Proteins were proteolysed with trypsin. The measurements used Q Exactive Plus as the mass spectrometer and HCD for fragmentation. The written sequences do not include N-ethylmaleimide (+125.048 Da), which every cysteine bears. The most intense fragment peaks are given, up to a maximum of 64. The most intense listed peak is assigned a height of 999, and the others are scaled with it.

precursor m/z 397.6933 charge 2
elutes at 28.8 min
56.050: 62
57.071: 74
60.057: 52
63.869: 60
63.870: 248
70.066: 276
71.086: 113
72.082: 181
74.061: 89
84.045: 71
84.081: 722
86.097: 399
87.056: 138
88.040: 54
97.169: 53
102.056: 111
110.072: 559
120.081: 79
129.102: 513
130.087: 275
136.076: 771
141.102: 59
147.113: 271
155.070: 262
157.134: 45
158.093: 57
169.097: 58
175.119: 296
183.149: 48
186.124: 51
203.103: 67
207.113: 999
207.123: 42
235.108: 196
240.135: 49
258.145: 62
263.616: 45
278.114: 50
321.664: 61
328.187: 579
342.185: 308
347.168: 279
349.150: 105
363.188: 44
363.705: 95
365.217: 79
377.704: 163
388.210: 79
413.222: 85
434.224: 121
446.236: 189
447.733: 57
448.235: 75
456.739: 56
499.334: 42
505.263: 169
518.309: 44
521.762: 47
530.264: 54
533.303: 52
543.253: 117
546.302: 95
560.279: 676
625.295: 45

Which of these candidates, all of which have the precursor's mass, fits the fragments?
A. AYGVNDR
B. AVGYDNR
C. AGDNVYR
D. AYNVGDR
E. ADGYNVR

The answer is D, AYNVGDR. How many b and y ions match? 3 for A, 1 for B, 1 for C, 6 for D and 1 for E.

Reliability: 95%
What each peak is:
imm. V: 72.082
imm. N: 87.056
imm. D: 88.040
imm. Y: 136.076
y1-NH3: 158.093
y1: 175.119
a2: 207.113
b2: 235.108
y3: 347.168
b3: 349.150
y4: 446.236
y5-NH3: 543.253
y5: 560.279
Likely co-fragmented peptide: FRELHAASEK/3 at m/z 396.54, with y1 147.113, y3 363.188, y4 434.224, y5 505.263, b4 546.302